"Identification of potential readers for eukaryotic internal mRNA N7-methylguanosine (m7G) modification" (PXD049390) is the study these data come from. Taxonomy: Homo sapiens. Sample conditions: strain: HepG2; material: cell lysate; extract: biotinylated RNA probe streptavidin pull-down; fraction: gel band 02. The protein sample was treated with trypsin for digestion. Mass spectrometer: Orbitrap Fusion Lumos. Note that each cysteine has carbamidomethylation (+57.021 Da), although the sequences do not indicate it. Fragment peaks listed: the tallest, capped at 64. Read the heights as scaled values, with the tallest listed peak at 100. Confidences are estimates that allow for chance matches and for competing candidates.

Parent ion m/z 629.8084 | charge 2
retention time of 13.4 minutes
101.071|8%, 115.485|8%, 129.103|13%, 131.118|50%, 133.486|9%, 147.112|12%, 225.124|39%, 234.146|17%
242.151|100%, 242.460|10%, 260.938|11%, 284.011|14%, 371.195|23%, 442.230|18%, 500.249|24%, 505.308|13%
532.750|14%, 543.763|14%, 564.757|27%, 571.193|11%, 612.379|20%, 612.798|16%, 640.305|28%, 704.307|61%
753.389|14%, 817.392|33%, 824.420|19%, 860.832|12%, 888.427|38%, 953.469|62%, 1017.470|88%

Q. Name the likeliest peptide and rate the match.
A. LQEALGM(+15.99)HESK (prob. 99%)

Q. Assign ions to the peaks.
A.
immonium Q: 101.071
y1-18: 129.103
y1: 147.112
b2-17: 225.124
y2: 234.146
b2: 242.151
b3: 371.195
b4: 442.230
y4: 500.249
y10-17^2: 564.757
y6-64: 640.305
y6: 704.307
y7-64: 753.389
y7: 817.392
y8: 888.427
y9-64: 953.469
y9: 1017.470

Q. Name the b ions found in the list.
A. b2, b3 and b4.

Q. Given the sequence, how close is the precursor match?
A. Computed m/z 629.8084, giving -0.1 ppm error.